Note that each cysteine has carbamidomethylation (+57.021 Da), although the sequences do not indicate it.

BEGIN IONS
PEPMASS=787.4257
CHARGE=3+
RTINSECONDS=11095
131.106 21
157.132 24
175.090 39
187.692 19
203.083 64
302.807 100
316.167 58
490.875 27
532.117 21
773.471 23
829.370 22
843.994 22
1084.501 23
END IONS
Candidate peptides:
1) MALVVDPMLATGGSMIATIDLLK - 60%
Fragment assignments:
203.083,b2
316.167,b3
175.090,a2
773.471,y7

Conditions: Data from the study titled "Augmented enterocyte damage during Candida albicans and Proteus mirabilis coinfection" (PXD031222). Species listed for the study: Candida albicans and Proteus mirabilis HI4320. The sample: strain: HI4320; medium: KBM cell culture medium; treatment: none (unconditioned medium); time: 5 h. Proteins were cut into peptides with trypsin. Acquisition was done on Q Exactive HF.